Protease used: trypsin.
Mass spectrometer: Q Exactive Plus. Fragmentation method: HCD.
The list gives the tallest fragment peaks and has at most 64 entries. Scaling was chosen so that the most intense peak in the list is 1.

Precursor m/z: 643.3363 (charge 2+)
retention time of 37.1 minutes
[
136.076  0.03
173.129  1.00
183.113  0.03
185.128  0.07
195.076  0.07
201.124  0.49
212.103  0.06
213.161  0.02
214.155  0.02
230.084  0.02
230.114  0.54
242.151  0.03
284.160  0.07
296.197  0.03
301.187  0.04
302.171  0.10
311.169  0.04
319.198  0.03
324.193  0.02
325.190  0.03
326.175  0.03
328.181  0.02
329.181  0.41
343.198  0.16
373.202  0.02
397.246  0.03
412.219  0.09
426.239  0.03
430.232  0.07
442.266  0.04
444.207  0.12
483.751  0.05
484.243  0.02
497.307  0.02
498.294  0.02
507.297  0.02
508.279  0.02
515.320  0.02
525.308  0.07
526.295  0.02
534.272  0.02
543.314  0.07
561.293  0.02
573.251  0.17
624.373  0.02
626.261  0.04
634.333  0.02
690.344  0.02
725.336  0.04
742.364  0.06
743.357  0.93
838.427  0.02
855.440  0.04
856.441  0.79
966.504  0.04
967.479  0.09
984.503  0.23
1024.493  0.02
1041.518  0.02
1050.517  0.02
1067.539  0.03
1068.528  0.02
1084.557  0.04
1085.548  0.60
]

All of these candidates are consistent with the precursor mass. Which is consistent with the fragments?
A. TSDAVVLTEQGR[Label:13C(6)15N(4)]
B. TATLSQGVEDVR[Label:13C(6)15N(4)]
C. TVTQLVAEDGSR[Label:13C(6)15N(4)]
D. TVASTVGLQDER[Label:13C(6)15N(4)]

Candidate C. Matched b and y ion counts: 2 for A, 1 for B, 12 for C and 3 for D.

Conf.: 0.99
Explained peaks: [(173.13, "a2"), (743.36, "y7"), (856.44, "y8"), (1085.55, "y10"), (230.11, "int(TQ)"), (201.12, "b2"), (329.18, "y3"), (984.50, "y9"), (573.25, "y5"), (343.20, "int(TQL)"), (444.21, "y4"), (302.17, "b3"), (967.48, "y9-NH3"), (412.22, "b4-H2O"), (543.31, "b5"), (284.16, "b3-H2O"), (430.23, "b4"), (185.13, "y1"), (525.31, "b5-H2O"), (212.10, "int(TQ-H2O)"), (483.75, "y9-H2O(2+)"), (442.27, "int(VTQL)"), (311.17, "y3-H2O"), (325.19, "int(TQL-H2O)"), (1067.54, "y10-H2O"), (242.15, "int(QL)"), (183.11, "b2-H2O"), (534.27, "y10-H2O(2+)"), (1068.53, "y10-NH3"), (484.24, "y9-NH3(2+)"), (214.16, "int(QL-CO)"), (515.32, "a5"), (634.33, "parent-H2O(2+)"), (838.43, "y8-H2O"), (213.16, "int(LV)"), (624.37, "b6-H2O")]